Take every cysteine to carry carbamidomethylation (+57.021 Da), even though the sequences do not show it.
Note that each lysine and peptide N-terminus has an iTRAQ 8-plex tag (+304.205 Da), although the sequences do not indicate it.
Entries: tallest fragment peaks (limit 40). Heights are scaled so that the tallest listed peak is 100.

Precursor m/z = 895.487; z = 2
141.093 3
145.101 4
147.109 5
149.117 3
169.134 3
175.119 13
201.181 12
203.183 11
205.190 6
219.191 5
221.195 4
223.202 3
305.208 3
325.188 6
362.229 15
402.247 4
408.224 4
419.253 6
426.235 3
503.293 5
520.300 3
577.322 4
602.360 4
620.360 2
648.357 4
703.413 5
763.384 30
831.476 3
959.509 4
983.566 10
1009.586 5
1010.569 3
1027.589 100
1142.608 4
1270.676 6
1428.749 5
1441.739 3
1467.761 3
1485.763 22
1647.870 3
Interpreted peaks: 175.119 y1, 325.188 PVQ internal, 362.229 b1, 402.247 y4, 419.253 b2, 426.235 PVQT internal, 503.293 y5, 520.300 b3, 577.322 b4, 602.360 y6, 648.357 b5, 703.413 y7, 763.384 b6, 831.476 y8, 959.509 b8, 1009.586 y10-H2O, 1010.569 y10-NH3, 1027.589 y10, 1142.608 y11, 1270.676 y13, 1428.749 y15, 1485.763 b14-NH3
Call: GGTGADPVQTVTGGLR [99%]
Modified residues: only the fixed ones
Formula: C68[13C]7H128N23[15N]O26
Theoretical neutral mass: 1788.9637 Da
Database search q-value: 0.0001
Observed mass: 1788.959 Da
Residues the ladder does not order: P7-V8, G13-L15

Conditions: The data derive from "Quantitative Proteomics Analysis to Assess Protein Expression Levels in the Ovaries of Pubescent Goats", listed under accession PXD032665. The sample analysed here came from Capra hircus. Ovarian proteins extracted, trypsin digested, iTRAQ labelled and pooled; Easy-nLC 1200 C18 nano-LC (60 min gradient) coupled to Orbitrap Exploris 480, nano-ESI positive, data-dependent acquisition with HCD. Conditions of this sample: strain: Anhui white goat; material: ovary; itraq mix: prepubertal and pubertal ovaries. Protein cleavage by trypsin.